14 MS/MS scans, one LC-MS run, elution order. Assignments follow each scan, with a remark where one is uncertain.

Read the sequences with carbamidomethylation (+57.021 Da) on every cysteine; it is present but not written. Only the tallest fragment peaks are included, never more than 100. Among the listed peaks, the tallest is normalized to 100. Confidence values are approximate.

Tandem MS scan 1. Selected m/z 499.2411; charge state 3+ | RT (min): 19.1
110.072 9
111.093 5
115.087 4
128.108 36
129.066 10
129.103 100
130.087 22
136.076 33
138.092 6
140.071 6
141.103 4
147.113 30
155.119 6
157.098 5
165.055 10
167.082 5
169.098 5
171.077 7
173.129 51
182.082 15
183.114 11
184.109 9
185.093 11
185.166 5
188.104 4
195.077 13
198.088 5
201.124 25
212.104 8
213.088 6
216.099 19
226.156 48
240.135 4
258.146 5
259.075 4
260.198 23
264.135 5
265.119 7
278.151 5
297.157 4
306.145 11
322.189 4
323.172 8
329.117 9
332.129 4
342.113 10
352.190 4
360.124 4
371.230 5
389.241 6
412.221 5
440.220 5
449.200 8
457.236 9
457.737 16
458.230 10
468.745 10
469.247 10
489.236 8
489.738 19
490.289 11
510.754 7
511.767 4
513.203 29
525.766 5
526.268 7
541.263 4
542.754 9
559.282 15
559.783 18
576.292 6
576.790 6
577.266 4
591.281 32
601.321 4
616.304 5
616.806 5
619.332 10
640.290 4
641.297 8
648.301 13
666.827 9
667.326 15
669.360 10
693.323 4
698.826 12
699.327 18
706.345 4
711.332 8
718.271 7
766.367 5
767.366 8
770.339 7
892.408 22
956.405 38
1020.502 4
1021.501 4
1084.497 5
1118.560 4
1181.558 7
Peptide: VTNPKGEEKPSM[+15.9949]Y
Reliability: 99%
Chemical formula: C64H102N16O23S; Precursor mass error: -0.7 ppm; Protein: Proteasome activator subunit 2 (PSME2, A0A671YD76); Order not fixed by the main ion series: G6-E7, P10-S11
Peak assignments: 136.08 [imm(Y)]; 173.13 [a2]; 182.08 [y1]; 183.11 [b2-H2O]; 201.12 [b2]; 265.12 [y2-CH4SO]; 297.16 [b3-H2O]; 329.12 [y2]; 332.13 [internal-PSM[+15.9949]]; 412.22 [b4]; 510.75 [y9-CH4SO++]; 513.20 [y4]; 541.26 [internal-PKGEE]; 542.75 [y9++]; 559.28 [y10-CH4SO++]; 559.78 [y10-CH4SO++ iso1]; 591.28 [y10++]; 616.30 [y11-CH4SO++]; 616.81 [y11-CH4SO++ iso1]; 641.30 [y5]; 648.30 [y11++]; 666.83 [y12-CH4SO++]; 667.33 [y12-CH4SO++ iso1]; 669.36 [internal-PKGEEK]; 698.83 [y12++]; 699.33 [y12++ iso1]; 706.35 [y6-CH4SO]; 770.34 [y6]; 892.41 [y8-CH4SO]; 956.41 [y8]; 1020.50 [y9-CH4SO]; 1021.50 [y9-CH4SO iso1]; 1084.50 [y9]; 1181.56 [y10]

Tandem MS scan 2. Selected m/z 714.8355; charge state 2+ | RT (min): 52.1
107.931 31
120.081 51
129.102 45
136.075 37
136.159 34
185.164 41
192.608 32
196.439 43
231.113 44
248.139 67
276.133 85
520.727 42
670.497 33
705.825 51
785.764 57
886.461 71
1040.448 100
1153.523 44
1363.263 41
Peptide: QFIPDGTYSGSEK
Reliability: 90%
Chemical formula: C63H93N15O23; Precursor mass error: -0.3 ppm; Protein: Cell cycle associated protein 1b (CAPRIN1, A0A671X9Y5); Order not fixed by the main ion series: Q1-F2, P4-S11, E12-K13
Peak assignments: 120.08 [imm(F)]; 129.10 [y1-H2O]; 136.08 [imm(Y)]; 248.14 [a2]; 276.13 [b2]; 520.73 [y10++]; 705.83 [prec-H2O++]; 1040.45 [y10]; 1153.52 [b11]

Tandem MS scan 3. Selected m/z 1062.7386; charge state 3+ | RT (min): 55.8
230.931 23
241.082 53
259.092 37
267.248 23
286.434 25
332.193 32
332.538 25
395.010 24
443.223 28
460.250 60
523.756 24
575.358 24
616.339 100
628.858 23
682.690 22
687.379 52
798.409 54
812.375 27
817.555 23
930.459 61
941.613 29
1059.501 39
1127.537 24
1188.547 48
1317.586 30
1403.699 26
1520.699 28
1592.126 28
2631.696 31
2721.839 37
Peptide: GNQEDDDDEDDYAEEEEEEDQAGVQGQK
Reliability: 90%
Chemical formula: C124H180N34O65; Precursor mass error: +3.6 ppm; Protein: Acidic leucine-rich nuclear phosphoprotein 32 family member (ANP32E, A0A671UMS9); Order not fixed by the main ion series: G1-E16, D20-Q21, G23-V24, G26-K28
Peak assignments: 241.08 [internal-EE-H2O]; 259.09 [internal-EE]; 332.19 [y3]; 443.22 [y4-NH3]; 460.25 [y4]; 616.34 [y6]; 687.38 [y7]; 798.41 [y8-NH3]; 930.46 [y9]; 1059.50 [y10]; 1188.55 [y11]; 1317.59 [y12]

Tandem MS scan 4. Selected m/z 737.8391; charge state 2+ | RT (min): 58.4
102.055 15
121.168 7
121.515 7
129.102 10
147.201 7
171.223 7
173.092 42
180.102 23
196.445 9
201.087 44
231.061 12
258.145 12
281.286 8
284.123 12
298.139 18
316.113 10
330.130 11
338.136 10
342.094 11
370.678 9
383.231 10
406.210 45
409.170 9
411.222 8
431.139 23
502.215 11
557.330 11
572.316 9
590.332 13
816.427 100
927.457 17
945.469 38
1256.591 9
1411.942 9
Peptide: AEDDVEPEAIMQK
Reliability: 99%
Chemical formula: C61H99N15O25S; Precursor mass error: -1.4 ppm; Protein: Drebrin-like b (DBNL, A0A671YCF7); Order not fixed by the main ion series: A1-E2, P7-E8, A9-I10, M11-K13
Peak assignments: 102.06 [imm(E)]; 129.10 [y1-H2O]; 173.09 [a2]; 201.09 [b2]; 231.06 [internal-DD]; 258.15 [y2-NH3]; 298.14 [internal-PEA]; 316.11 [b3]; 330.13 [internal-DDV]; 406.21 [y3]; 411.22 [internal-PEAI]; 431.14 [b4]; 590.33 [y5]; 816.43 [y7]; 927.46 [y8-H2O]; 945.47 [y8]

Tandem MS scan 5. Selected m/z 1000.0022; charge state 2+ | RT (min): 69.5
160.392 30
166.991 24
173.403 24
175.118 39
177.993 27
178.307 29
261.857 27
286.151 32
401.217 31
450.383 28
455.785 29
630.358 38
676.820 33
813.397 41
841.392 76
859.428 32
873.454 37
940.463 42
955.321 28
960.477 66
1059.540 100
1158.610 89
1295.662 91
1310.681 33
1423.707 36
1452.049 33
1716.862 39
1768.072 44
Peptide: GGVASGFQHVVTNDVEVQR
Reliability: 90%
Chemical formula: C85H135N27O29; Precursor mass error: -1.0 ppm; Protein: Gelsolin (GSN, A0A671U3D8); Order not fixed by the main ion series: G1-F7, N13-D14, V15-Q18
Peak assignments: 175.12 [y1]; 286.15 [y2-NH3]; 630.36 [y5]; 676.82 [b14-NH3++]; 813.40 [a9]; 841.39 [b9]; 859.43 [y7]; 940.46 [b10]; 960.48 [y8]; 1059.54 [y9]; 1158.61 [y10]; 1295.66 [y11]; 1423.71 [y12]

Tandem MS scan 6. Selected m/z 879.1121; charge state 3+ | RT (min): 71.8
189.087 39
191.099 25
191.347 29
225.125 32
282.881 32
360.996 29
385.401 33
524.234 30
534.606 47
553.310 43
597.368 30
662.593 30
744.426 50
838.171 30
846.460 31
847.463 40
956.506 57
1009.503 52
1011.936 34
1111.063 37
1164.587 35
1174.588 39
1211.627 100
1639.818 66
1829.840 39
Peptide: TSVQALASTHPETTPGTPDLQENLK
Reliability: 90%
Chemical formula: C112H183N31O42; Precursor mass error: +0.3 ppm; Protein: Utrophin (utrn, A0A671WSP4); Order not fixed by the main ion series: T1-S2, Q4-H10, P11-T14, P15-T17, P18-D19, L20-K25
Peak assignments: 189.09 [b2]; 744.43 [y6]; 956.51 [y8]; 1009.50 [y19-H2O++]; 1174.59 [y22++]; 1211.63 [y11]; 1639.82 [y15]

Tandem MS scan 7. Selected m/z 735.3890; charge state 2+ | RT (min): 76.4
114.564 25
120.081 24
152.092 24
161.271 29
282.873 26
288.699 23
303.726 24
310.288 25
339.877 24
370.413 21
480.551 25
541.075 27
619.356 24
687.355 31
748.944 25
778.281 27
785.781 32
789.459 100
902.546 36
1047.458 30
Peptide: MANNHIGISFIPR
Reliability: 90%
Chemical formula: C65H104N20O17S; Precursor mass error: +1.7 ppm; Protein: Filamin B (FLNB, A0A671XTP3); Order not fixed by the main ion series: M1-H5, G7-I8, S9-R13
Peak assignments: 120.08 [imm(F)]; 619.36 [y5]; 789.46 [y7]; 902.55 [y8]

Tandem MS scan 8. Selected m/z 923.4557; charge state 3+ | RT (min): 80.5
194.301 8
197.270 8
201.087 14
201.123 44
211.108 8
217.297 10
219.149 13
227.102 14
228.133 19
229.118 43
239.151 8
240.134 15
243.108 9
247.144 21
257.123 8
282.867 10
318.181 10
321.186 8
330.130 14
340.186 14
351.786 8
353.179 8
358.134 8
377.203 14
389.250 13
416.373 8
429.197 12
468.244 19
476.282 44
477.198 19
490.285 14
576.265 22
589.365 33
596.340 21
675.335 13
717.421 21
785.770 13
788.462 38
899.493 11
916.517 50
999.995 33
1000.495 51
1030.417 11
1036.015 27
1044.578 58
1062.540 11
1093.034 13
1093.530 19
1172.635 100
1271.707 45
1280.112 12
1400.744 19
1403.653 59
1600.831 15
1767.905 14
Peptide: EVLNQDAPELQKPDEESVQELTEK
Reliability: 90%
Chemical formula: C117H190N30O47; Precursor mass error: +1.9 ppm; Protein: SNW domain-containing protein 1 (SNW1, A0A671VJZ4); Order not fixed by the main ion series: E1-V2, L3-Q5, D6-A7, P8-K12, P13-E15, E16-E20, T22-K24
Peak assignments: 201.12 [a2]; 211.11 [b2-H2O]; 229.12 [b2]; 340.19 [internal-PEL]; 358.13 [internal-NQD]; 377.20 [y3]; 468.24 [internal-PELQ]; 490.29 [y4]; 596.34 [internal-PELQK]; 1000.00 [y17++]; 1000.50 [y17++ iso1]; 1062.54 [y9]; 1093.03 [y19++]; 1093.53 [y19++ iso1]; 1403.65 [y12]
Probably co-isolated: VFAEEVQQQAQLSTIR, charge 2, m/z 923.99; its peaks: 247.14 [b2]; 318.18 [b3]; 389.25 [y3]; 476.28 [y4]; 576.27 [b5]; 589.37 [y5]; 675.34 [b6]; 717.42 [y6]; 788.46 [y7]; 916.52 [y8]; 1044.58 [y9]; 1172.64 [y10]; 1271.71 [y11]; 1400.74 [y12]; 1600.83 [y14]

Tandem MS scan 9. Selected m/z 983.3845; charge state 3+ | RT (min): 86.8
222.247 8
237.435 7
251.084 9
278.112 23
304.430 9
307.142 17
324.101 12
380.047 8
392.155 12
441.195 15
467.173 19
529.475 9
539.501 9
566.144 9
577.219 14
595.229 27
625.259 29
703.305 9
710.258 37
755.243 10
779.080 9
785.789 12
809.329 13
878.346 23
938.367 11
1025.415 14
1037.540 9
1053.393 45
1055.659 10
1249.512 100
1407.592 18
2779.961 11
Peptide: YNNYGCYCGFGGQGTPVDEVDQCCK
Reliability: 90%
Chemical formula: C122H174N34O44S4; Precursor mass error: +0.4 ppm; Order not fixed by the main ion series: Y1-N2, Y4-Q13, G14-T15, P16-V17, C24-K25
Peak assignments: 278.11 [b2]; 307.14 [y2]; 324.10 [internal-CY]; 392.16 [b3]; 441.20 [internal-PVDE]; 467.17 [y3]; 577.22 [y4-H2O]; 595.23 [y4]; 625.26 [y10++]; 710.26 [y5]; 755.24 [b6-NH3]; 809.33 [y6]; 938.37 [y7]; 1053.39 [y8]; 1249.51 [y10]; 1407.59 [y12]

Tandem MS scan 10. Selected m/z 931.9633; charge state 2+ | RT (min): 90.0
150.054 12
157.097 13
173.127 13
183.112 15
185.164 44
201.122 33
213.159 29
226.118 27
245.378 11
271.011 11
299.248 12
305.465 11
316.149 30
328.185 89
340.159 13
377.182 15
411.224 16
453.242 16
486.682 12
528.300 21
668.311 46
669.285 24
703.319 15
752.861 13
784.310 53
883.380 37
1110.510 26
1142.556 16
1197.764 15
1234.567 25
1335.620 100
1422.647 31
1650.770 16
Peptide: LVDLSPQNLVDCSSTSK
Reliability: 99%
Chemical formula: C77H131N21O30S; Precursor mass error: +1.6 ppm; Protein: Cystein proteinase inhibitor protein salarin (CTSS, A0A671VG63); Order not fixed by the main ion series: L1-V2, P6-Q7, N8-L9, C12-K17
Peak assignments: 173.13 [internal-LS-CO]; 183.11 [internal-LS-H2O]; 185.16 [a2]; 201.12 [internal-LS]; 213.16 [b2]; 226.12 [internal-PQ]; 316.15 [internal-DLS]; 328.19 [b3]; 340.16 [internal-PQN]; 453.24 [internal-PQNL]; 528.30 [b5]; 668.31 [y12++]; 669.29 [y6]; 703.32 [y13-NH3++]; 784.31 [y7]; 883.38 [y8]; 1110.51 [y10]; 1335.62 [y12]; 1422.65 [y13]; 1650.77 [y15]

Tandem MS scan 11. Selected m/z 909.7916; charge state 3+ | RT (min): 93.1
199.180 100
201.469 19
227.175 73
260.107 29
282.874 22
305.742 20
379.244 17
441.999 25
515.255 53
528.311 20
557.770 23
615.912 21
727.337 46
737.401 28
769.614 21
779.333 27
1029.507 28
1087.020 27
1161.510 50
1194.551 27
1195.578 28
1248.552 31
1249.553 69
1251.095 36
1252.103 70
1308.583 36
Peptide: LILSEDFSSVRPGETQQLPDNPER
Reliability: 60%
Peak assignments: 199.18 [a2]; 227.18 [b2]; 515.26 [y4]; 727.34 [y6]; 1194.55 [y21++]; 1251.10 [y22++]

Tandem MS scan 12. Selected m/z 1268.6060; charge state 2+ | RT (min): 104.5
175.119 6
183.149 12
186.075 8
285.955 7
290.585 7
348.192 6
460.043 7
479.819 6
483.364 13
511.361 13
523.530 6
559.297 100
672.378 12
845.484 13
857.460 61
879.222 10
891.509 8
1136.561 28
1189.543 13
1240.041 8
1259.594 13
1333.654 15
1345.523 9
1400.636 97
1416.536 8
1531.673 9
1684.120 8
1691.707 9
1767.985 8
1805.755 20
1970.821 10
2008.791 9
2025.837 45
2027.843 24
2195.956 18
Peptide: KIVGIGYNCMPNGCDGQLPWTR
Reliability: 90%
Chemical formula: C109H170N32O32S3; Precursor mass error: +6.0 ppm; Order not fixed by the main ion series: K1-V3, G4-I5, G6-Y7, P11-N12, G13-D15, G16-Q17, P19-T21
Peak assignments: 175.12 [y1]; 483.36 [a5]; 511.36 [b5]; 559.30 [y4]; 672.38 [y5]; 845.48 [b8]; 857.46 [y7]; 1136.56 [b10]; 1189.54 [y10]; 1259.59 [prec-H2O++]; 1400.64 [y12]; 1531.67 [y13]; 1691.71 [y14]; 1805.76 [y15]; 2008.79 [y17-NH3]; 2025.84 [y17]; 2195.96 [y19]

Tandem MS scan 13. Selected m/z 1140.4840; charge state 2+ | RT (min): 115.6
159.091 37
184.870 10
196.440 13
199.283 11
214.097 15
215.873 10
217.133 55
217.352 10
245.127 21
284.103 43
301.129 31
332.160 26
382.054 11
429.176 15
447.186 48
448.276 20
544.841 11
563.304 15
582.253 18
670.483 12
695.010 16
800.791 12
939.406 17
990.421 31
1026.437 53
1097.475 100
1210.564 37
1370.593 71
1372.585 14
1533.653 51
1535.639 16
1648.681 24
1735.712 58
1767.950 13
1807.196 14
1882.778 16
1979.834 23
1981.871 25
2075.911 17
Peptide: WNPFSDYCIASCSEDTTVK
Reliability: 99%
Chemical formula: C98H142N24O35S2; Precursor mass error: +1.0 ppm; Protein: Coronin (CORO2A, A0A671WN44); Order not fixed by the main ion series: W1-N2, C12-E14, T16-K19
Peak assignments: 159.09 [imm(W)]; 217.13 [internal-PF-CO]; 245.13 [internal-PF]; 284.10 [b2-NH3]; 301.13 [b2]; 332.16 [internal-PFS]; 447.19 [internal-PFSD]; 448.28 [y4]; 563.30 [y5]; 939.41 [y8]; 990.42 [y17++]; 1026.44 [y9]; 1097.48 [y10]; 1210.56 [y11]; 1370.59 [y12]; 1533.65 [y13]; 1648.68 [y14]; 1735.71 [y15]; 1882.78 [y16]; 1979.83 [y17]

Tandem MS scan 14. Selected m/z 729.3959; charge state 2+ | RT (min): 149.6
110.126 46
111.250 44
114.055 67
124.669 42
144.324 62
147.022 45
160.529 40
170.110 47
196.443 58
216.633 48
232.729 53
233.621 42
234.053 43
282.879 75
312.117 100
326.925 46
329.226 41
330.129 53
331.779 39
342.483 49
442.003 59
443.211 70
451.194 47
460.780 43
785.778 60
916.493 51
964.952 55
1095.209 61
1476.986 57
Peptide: [+42.0106]-ATDLVAQLADSLAK
Reliability: 90%
Chemical formula: C63H108N16O23; Precursor mass error: -0.1 ppm; Protein: Ran GTPase-activating protein 1 (RANGAP1, A0A671W4I6); Order not fixed by the main ion series: T2-D3, A6-K14
Peak assignments: 114.06 [b1]; 312.12 [b3-H2O]; 330.13 [b3]; 443.21 [b4]; 916.49 [y9]

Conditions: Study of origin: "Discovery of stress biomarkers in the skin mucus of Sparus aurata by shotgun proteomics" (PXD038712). The sample was prepared from Sparus aurata. Conditions of this sample: material: skin mucus; treatment: hypoxia. Enzymatic digestion was performed using trypsin. Tandem mass spectra were obtained on Q Exactive.